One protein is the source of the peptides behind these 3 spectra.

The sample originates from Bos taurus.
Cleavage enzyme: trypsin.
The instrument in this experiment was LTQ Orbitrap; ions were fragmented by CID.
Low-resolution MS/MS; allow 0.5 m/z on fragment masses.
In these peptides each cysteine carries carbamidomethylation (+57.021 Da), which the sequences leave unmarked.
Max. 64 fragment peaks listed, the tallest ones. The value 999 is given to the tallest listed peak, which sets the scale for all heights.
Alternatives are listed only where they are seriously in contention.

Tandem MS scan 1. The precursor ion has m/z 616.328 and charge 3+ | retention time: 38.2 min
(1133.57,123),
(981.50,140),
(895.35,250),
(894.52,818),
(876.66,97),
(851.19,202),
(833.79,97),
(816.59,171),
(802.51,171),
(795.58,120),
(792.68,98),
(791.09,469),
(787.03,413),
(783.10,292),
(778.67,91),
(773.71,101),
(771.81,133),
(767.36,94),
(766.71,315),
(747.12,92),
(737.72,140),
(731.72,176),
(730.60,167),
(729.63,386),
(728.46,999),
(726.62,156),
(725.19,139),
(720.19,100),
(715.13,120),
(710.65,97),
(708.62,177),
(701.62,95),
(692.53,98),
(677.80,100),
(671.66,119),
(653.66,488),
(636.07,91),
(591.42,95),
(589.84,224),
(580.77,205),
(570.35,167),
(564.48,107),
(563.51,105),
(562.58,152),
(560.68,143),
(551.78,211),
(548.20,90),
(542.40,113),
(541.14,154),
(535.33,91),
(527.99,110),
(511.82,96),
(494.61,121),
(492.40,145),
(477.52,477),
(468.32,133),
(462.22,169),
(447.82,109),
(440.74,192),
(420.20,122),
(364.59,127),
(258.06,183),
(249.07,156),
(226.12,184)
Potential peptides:
- HEARPHPQPSPAPAVQK (confidence 99%)
Identified fragments:
728.46,b6
894.52,y9
653.66,b12^2+
477.52,b8^2+
791.09,y15^2+
787.03,b15^2+
729.63,b6 M+1
895.35,y9 M+1
851.19,b16^2+
249.07,b2-18
737.72,b14^2+
468.32,b8-18^2+ or b13^3+
542.40,y5
447.82,y9^2+
511.82,y10^2+
591.42,b5

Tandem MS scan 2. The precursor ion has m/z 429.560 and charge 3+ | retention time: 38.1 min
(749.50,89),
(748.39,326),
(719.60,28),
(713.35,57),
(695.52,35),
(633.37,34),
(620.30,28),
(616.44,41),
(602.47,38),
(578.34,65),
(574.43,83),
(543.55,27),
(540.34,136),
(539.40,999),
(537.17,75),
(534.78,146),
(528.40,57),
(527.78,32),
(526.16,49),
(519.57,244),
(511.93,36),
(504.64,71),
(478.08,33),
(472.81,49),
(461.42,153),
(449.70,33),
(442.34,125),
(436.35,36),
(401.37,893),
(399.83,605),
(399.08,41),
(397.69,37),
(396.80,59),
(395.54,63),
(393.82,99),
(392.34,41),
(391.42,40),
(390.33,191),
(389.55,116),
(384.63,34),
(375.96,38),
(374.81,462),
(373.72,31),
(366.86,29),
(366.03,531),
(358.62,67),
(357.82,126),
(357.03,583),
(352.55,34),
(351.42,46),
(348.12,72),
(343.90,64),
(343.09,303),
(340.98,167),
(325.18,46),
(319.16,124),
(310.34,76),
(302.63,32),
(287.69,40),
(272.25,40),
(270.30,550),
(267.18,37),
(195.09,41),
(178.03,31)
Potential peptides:
- GPHSGPSQPVAPR (confidence 99%)
Identified fragments:
539.40,y5
270.30,y5^2+
374.81,b8^2+
748.39,b8
343.09,y3
540.34,y5 M+1
442.34,y4
749.50,b8 M+1
272.25,y2
436.35,b5
620.30,b7

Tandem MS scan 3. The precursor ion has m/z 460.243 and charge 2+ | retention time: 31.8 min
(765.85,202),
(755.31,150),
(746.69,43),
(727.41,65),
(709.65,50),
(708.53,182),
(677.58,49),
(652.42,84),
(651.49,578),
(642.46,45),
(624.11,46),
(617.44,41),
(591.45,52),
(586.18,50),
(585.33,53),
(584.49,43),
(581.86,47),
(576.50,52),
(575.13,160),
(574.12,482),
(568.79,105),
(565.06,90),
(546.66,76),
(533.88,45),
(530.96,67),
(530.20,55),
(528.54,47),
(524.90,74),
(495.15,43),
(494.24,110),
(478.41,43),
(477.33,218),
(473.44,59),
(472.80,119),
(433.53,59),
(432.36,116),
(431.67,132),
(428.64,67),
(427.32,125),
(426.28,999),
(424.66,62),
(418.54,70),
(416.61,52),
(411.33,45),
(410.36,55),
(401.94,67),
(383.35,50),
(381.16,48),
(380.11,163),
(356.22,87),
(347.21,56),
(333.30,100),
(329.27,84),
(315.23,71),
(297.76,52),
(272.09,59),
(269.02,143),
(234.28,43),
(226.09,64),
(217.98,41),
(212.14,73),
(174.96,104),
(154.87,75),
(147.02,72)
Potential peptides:
- GPGGPQPGPR (confidence 99%)
Identified fragments:
426.28,y4
651.49,y6
477.33,b6-17
708.53,y7
269.02,b4
431.67,y9^2+
427.32,y4 M+1
494.24,b6
174.96,y1
329.27,y3
652.42,y6 M+1
212.14,b3
727.41,b9-18
272.09,y2
591.45,b7
709.65,y7 M+1
478.41,b6-17 M+1
495.15,b6 M+1

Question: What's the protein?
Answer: Bassoon presynaptic cytomatrix protein (BSN, E1BMN9).